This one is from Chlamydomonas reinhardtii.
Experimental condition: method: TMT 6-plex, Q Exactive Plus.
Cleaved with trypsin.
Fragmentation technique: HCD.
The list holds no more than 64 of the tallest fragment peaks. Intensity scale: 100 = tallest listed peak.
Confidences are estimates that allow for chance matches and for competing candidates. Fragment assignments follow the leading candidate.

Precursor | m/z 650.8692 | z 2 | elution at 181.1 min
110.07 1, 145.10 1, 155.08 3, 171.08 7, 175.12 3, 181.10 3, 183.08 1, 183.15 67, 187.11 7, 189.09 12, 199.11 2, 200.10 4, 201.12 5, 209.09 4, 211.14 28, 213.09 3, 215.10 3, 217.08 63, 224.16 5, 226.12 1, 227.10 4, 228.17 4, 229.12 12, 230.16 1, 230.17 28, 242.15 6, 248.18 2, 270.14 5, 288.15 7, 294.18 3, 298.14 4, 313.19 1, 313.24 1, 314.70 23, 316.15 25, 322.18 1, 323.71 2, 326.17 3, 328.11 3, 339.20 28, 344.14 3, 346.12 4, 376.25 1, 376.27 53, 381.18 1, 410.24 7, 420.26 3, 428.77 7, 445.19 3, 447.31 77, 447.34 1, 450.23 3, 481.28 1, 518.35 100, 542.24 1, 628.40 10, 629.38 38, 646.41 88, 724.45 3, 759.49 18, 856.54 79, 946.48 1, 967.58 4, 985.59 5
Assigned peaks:
- 518.35: y3
- 646.41: y4
- 856.54: y6
- 447.31: y2
- 183.15: int. PI-CO
- 217.08: b2
- 376.27: y1
- 629.38: y4-NH3
- 211.14: int. PI
- 339.20: int. PIQ
- 230.17: whole tag
- 316.15: b3
- 759.49: y5
- 189.09: a2
- 229.12: int. VE
- 628.40: y4-H2O
- 187.11: int. DV-CO
- 410.24: int. PIQA
- 288.15: a3
- 428.77: y6 2+
- 242.15: int. IQ
- 985.59: y7
- 201.12: int. VE-CO
- 967.58: y7-H2O
- 200.10: int. QA
- 298.14: b3-H2O
- 209.09: int. EP-H2O
- 227.10: int. EP
- 215.10: int. DV
- 445.19: b4
- 344.14: int. DVE
- 326.17: int. VEP
- 420.26: y6-NH3 2+
- 199.11: int. EP-CO
- 542.24: b5
- 481.28: int. PIQAA
- 313.19: int. IQA
Top hit: TDVEPIQAAK(tmt)
Confidence: high
Not ruled out: n/a
Formula: C54[13C]4H98N13[15N]O19 | Calculated monoisotopic mass: 1299.7237 Da | Precursor mass error: +0.1 ppm | Bonds covered: 8 of 9 | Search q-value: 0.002 | Observed mass: 1299.724 Da | Order not fixed by the main ion series: T1-D2